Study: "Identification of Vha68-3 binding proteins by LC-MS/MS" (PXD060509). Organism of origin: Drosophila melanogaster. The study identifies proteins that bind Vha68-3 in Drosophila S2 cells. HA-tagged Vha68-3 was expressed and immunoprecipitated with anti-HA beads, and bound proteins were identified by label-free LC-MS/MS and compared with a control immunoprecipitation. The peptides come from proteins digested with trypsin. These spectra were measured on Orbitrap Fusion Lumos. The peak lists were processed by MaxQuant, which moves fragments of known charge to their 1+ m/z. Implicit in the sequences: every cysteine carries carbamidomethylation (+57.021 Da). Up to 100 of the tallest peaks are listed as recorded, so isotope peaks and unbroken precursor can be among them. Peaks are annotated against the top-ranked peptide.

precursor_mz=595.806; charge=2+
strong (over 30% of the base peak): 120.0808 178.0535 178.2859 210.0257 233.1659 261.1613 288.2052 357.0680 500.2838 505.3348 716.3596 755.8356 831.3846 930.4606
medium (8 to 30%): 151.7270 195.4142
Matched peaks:
288.2052 → y2 +IR
500.2838 → y4 +PD
716.3596 → y6 +TD
831.3846 → y7 +D
930.4606 → y8 +V
261.1613 → b2 +IF
233.1659 → a2
120.0808 → Imm-F
Peptide matches:
- IFVDTDPDIR, 99%
Modifications: none; Intensity explained: 54%; Cleavages seen: 5 of 9; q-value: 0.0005; Protein match: Uridine kinase (l(2)k01209, Q8MQK4); Position in protein: 312-321; Species: Drosophila melanogaster; Order taken from the database: I1-F2, T5-D6, P7-D8, I9-R10